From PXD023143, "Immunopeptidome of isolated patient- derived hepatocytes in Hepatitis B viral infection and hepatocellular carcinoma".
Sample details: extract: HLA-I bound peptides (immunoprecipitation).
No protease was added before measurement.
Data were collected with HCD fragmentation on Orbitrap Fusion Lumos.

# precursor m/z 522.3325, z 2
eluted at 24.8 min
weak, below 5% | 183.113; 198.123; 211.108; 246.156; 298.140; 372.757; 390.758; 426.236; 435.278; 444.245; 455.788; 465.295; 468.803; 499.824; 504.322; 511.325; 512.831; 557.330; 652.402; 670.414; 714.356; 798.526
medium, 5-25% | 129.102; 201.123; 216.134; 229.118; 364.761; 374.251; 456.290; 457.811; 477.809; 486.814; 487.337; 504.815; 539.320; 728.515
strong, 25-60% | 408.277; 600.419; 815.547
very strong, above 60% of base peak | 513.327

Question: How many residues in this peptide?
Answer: It contains 9 residues.

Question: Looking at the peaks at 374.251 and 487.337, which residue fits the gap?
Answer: It works out to 113.086, which fits leucine or isoleucine (L/I) (residue mass 113.084).

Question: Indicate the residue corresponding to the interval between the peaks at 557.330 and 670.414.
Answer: Gap: 113.084 | Match: leucine or isoleucine (L/I) | Residue mass: 113.084

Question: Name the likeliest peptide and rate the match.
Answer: {"EVSKIIKRA": "99%"}

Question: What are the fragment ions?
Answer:
246.16  y2
374.25  y3
487.34  y4
600.42  y5
728.52  y6
364.76  y6++
815.55  y7
408.28  y7++
457.81  y8++
229.12  b2
444.25  b4
557.33  b5
670.41  b6
477.81  b8++
798.53  y7-NH3
211.11  b2-H2O
298.14  b3-H2O
426.24  b4-H2O
539.32  b5-H2O
652.40  b6-H2O
468.80  b8-H2O++
201.12  a2
513.33  prec-H2O++
198.12  SK-H2O internal
216.13  SK internal

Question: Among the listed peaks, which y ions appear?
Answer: y2, y3, y4, y5, y6, y7 and y8.

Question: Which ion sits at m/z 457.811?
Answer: Assignment for m/z 457.811: y8++, i.e. the last 8 residues (VSKIIKRA), charge 2+.

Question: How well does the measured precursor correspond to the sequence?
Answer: Error +0.5 ppm vs. calculated m/z 522.3322.

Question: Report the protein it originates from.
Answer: Protein O-GlcNAcase (OGA, O60502), residues 266 to 274.